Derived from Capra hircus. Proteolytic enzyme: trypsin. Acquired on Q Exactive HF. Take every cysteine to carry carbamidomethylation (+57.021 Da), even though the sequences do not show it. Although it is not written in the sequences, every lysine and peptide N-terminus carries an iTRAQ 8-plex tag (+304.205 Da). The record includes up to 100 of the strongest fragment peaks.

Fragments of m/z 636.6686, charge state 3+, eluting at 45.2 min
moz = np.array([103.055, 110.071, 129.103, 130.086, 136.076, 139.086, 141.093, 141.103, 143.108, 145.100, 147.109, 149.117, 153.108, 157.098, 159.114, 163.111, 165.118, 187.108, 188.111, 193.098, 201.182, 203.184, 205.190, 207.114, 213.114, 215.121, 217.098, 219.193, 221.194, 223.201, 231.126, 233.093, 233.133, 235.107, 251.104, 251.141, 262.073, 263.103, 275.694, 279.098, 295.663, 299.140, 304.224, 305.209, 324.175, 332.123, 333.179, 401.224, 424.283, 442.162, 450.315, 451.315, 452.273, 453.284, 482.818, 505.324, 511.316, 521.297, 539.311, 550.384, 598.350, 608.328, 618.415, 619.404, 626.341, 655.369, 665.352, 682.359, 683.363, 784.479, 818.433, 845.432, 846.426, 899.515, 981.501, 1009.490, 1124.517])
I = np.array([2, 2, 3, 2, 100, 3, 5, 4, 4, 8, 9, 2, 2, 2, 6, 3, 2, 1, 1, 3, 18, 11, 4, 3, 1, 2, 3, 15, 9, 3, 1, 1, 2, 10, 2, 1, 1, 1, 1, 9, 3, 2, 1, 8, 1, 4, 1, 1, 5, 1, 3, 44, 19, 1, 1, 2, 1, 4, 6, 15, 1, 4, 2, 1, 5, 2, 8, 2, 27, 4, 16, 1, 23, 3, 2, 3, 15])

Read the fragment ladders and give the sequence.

With a charge of 3+, the precursor at m/z 636.6686 amounts to 1906.984 Da as a neutral molecule.

From the C-terminus, the y series, with water plus one proton (19.018) as its origin:
y1 451.315: +432.297 = K(+304.21)
y2 550.384: +99.069 = V
y4 784.479: +234.095 = a gap (could be A + Y, or F + S, or H + P, in either order)
y5 899.515: +115.036 = D
Intact peptide (MH+) less the final y ion: 1008.48 = a stretch of undetermined residues

b series, read from the N-terminus, beginning at a proton (1.007):
b1 452.273: +451.266 = F with the terminal +304.21
b2 539.311: +87.038 = S
b3 626.341: +87.030 = S
b4 683.363: +57.022 = G
b5 846.426: +163.063 = Y
b6 1009.490: +163.064 = Y
b7 1124.517: +115.027 = D

Combined: FSSGYYD[234.095]VK. These steps give only the mass of each gap.

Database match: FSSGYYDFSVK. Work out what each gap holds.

234.095: FS, 234.100 by calculation
Peptide mass: 1906.993 Da (calculated).

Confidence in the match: very high
Annotated peaks: 451.315 = y1 +K; 550.384 = y2 +V; 275.694 = y2^2+; 784.479 = y4 +FS; 899.515 = y5 +D; 452.273 = b1 +F; 539.311 = b2 +S; 626.341 = b3 +S; 683.363 = b4 +G; 846.426 = b5 +Y; 1009.490 = b6 +Y; 1124.517 = b7 +D; 619.404 = y3-18; 521.297 = b2-18; 608.328 = b3-18; 665.352 = b4-18; 424.283 = a1; 511.316 = a2; 598.350 = a3; 655.369 = a4; 818.433 = a5; 187.108 = int. SV; 207.114 = int. FS-28; 217.098 = int. FS-18; 235.107 = int. FS; 251.104 = int. YD-28; 263.103 = int. DF; 279.098 = int. YD; 136.076 = imm. Y; 305.209 = intact tag